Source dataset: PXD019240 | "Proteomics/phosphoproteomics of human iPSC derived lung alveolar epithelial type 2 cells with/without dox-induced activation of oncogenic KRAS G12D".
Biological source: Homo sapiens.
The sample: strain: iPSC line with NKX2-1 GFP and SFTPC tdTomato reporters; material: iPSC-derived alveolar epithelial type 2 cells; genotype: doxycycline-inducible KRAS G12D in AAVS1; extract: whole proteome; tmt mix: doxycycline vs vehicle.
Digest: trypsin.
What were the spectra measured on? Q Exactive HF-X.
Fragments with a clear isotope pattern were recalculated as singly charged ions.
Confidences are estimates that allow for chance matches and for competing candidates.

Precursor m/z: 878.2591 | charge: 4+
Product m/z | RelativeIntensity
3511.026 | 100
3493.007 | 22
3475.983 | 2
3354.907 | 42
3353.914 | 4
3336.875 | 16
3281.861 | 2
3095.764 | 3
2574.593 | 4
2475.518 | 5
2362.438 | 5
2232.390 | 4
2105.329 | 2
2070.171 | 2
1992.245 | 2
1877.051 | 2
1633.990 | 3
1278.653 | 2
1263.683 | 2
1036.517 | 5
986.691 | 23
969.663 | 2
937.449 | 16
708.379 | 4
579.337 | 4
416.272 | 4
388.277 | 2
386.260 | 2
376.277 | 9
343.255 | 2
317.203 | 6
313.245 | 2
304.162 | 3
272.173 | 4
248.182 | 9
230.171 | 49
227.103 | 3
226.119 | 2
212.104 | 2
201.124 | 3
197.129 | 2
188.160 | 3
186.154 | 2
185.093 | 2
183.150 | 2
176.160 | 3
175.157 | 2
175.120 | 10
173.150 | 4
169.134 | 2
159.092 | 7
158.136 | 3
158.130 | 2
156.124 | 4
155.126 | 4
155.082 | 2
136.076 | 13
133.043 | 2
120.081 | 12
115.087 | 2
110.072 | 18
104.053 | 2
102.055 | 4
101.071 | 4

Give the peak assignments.
  175.120 y1+
  272.173 y2+
  986.691 y4+
  1633.990 y10+
  2232.390 y13+
  317.203 b1+
  416.272 b2+
  579.337 b3+
  708.379 b4+
  937.449 b6+
  1036.517 b7+
  1278.653 b9+
  1877.051 b12+
  969.663 y4-NH3+
  388.277 a2+
  101.071 imm Q
  102.055 imm E
  136.076 imm Y
  230.171 intact tag

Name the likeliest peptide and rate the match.
[TMT6plex]-SVYENDVLEQLK[TMT6plex]QALYGDK[TMT6plex]K[TMT6plex]PR - 0.99

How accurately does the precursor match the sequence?
Since the calculated m/z is 878.2589, the error works out to +0.2 ppm.